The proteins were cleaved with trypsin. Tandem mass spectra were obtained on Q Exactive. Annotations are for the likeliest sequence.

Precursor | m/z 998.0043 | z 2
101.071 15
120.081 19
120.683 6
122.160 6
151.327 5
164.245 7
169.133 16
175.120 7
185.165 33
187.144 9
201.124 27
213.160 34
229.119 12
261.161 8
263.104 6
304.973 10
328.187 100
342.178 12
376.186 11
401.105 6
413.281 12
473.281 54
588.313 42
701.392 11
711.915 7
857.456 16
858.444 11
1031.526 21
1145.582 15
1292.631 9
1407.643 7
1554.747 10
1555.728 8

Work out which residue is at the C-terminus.
Arginine, R.

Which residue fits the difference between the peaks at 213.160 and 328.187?
The distance between the peaks is 115.027, which fits the residue mass of aspartate (D), 115.027.

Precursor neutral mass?
1993.994 Da, which is the difference m/z − 1.00728 multiplied by 2.

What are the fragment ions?
b3: 328.187
y4: 473.281
y5: 588.313
b2: 213.160
a2: 185.165
int. DI-CO: 201.124
y9: 1031.526
imm(F): 120.081
imm(Q): 101.071
y10: 1145.582
int. DI: 229.119
int. DIF: 376.186
y6: 701.392
y13: 1554.747
y11: 1292.631
int. IF: 261.161
y1: 175.120
y12: 1407.643
int. FD: 263.104

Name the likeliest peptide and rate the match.
IVDIFDFNGSWIN[Deamidated]GLQR (confidence 98%)

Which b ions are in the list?
b2 and b3.

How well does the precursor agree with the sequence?
The calculated m/z is 998.0022, so the error is +2.1 ppm.

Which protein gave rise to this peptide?
Uncharacterized protein YqeH (yqeH, P54453), residues 75 to 91.

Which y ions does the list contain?
y1, y4, y5, y6, y9, y10, y11, y12 and y13.